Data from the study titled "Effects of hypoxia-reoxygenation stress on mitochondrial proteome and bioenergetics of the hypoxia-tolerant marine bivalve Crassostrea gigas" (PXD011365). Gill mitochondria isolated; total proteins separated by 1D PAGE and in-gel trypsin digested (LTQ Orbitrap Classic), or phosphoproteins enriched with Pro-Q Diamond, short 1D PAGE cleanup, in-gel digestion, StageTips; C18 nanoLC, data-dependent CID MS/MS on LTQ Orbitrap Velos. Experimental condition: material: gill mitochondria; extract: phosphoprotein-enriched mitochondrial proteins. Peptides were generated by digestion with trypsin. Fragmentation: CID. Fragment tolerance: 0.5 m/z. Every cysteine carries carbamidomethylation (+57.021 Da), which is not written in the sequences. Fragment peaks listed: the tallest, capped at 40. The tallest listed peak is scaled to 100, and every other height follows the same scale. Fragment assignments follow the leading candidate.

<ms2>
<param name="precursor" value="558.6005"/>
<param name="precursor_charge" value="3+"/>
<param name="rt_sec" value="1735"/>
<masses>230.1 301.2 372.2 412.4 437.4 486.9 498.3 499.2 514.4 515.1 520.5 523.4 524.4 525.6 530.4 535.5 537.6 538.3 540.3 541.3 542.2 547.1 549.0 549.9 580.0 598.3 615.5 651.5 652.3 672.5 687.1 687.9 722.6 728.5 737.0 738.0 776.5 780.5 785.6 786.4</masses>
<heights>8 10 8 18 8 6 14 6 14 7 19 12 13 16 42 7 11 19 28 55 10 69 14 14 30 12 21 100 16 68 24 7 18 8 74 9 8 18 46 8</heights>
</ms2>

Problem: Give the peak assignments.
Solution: 437.4 y7++ | 486.9 y8++ | 530.4 y9++ | 580.0 y10++ | 615.5 y11++ | 672.5 y12++ | 737.0 y13++ | 780.5 y14++ | 598.3 b6-NH3

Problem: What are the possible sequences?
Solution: NSENAVSVHQPYNSK
Confidence: confident

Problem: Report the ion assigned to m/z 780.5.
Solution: What appears at m/z 780.5 is y14++, namely the last 14 residues (SENAVSVHQPYNSK), charge 2+.

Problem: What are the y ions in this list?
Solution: y7, y8, y9, y10, y11, y12, y13 and y14.